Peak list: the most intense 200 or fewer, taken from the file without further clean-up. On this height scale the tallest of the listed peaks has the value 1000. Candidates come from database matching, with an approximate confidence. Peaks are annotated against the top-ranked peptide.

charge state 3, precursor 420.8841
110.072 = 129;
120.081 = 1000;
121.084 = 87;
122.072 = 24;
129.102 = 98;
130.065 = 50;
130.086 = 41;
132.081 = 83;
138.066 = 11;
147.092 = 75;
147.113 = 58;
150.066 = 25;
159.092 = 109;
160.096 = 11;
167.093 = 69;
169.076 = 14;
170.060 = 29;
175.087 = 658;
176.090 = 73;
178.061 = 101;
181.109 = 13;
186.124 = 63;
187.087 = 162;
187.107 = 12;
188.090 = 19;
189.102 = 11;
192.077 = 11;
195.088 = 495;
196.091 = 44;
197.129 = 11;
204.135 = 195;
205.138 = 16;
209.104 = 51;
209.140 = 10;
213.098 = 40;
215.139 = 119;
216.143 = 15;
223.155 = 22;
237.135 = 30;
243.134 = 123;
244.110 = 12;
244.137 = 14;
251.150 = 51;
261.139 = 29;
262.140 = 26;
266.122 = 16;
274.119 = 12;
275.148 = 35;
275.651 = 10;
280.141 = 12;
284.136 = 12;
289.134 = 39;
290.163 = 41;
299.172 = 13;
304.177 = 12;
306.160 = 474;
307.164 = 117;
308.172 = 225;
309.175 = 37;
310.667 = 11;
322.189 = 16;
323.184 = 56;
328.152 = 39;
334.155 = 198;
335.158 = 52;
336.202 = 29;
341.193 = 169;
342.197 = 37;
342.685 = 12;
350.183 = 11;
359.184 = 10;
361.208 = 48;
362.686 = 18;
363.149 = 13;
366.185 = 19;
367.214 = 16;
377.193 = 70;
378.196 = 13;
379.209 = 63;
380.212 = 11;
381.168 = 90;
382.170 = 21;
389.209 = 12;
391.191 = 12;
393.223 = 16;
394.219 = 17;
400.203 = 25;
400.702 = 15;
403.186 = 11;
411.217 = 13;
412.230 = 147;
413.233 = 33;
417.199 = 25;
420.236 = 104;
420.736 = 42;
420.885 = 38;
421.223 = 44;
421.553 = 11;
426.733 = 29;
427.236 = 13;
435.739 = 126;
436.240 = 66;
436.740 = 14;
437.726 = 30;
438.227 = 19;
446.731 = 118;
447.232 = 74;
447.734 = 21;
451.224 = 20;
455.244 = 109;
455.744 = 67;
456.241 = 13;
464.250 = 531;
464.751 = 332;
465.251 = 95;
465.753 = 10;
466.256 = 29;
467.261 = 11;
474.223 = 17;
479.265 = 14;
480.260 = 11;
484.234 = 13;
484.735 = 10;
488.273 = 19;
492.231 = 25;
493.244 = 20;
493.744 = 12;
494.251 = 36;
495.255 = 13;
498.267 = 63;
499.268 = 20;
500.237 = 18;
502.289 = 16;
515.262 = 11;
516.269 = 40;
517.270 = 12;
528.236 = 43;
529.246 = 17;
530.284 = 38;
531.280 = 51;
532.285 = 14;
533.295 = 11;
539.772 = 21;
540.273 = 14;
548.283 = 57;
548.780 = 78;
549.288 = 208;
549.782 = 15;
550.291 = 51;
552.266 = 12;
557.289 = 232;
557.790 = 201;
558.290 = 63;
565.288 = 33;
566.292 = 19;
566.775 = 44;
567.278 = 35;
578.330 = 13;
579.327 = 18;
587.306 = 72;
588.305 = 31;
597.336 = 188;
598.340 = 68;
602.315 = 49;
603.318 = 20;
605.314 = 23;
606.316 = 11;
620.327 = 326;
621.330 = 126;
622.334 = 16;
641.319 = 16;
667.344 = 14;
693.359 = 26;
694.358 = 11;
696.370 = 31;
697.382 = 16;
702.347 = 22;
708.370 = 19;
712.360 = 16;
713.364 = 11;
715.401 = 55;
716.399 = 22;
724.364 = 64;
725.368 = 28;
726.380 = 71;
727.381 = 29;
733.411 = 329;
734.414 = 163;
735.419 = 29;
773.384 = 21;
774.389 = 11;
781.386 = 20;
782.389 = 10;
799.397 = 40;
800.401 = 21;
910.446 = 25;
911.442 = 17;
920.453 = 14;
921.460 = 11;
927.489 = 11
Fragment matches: 147.113 is y1, 204.135 is y2, 341.193 is y3, 412.230 is y4, 549.288 is y5, 275.148 is y5^2, 620.327 is y6, 310.667 is y6^2, 733.411 is y7, 435.739 is y8^2, 927.489 is y9, 464.250 is y9^2, 557.289 is y10^2, 334.155 is b2, 528.236 is b4, 641.319 is b5, 712.360 is b6, 920.453 is b8, 129.102 is y1-H2O, 130.086 is y1-NH3, 186.124 is y2-H2O, 187.107 is y2-NH3, 323.184 is y3-H2O, 394.219 is y4-H2O, 548.780 is y10-NH3^2, 306.160 is a2, 420.885 is prec^3, 167.093 is int GH-CO, 181.109 is int AH-CO, 195.088 is int GH, 209.104 is int AH, 223.155 is int HL-CO, 244.110 is int WG, 251.150 is int HL, 266.122 is int AHG, 280.141 is int AHA, 308.172 is int GHL, 322.189 is int HLA, 379.209 is int GHLA, 381.168 is int WGH, 393.223 is int LAHA, 403.186 is int HAHG, 417.199 is int AHAH, 494.251 is int WGHL, 110.072 is imm H, 120.081 is imm F, 159.092 is imm W, 121.084 is imm F M+1, 160.096 is imm W M+1, 196.091 is int GH M+1, 205.138 is y2 M+1, 275.651 is y5^2 M+1, 307.164 is a2 M+1, 309.175 is int GHL M+1, 335.158 is b2 M+1, 342.197 is y3 M+1, 380.212 is int GHLA M+1, 382.170 is int WGH M+1, 413.233 is y4 M+1, 421.223 is prec^3 M+1, 436.240 is y8^2 M+1, 436.740 is y8^2 M+2, 464.751 is y9^2 M+1, 465.251 is y9^2 M+2, 465.753 is y9^2 M+3, 495.255 is int WGHL M+1, 550.291 is y5 M+1, 557.790 is y10^2 M+1, 558.290 is y10^2 M+2, 621.330 is y6 M+1, 622.334 is y6 M+2, 713.364 is b6 M+1, 734.414 is y7 M+1, 735.419 is y7 M+2, 921.460 is b8 M+1
Likeliest peptide: FWGHLAHAHGK
Confidence in the match: almost certain
Modifications: none; Protein: Carbohydrate sulfotransferase 15 (CHST15, Q7LFX5); Residues: 236-246; Taxon: Homo sapiens

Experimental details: Origin (species): Homo sapiens. Fragmentation | HCD.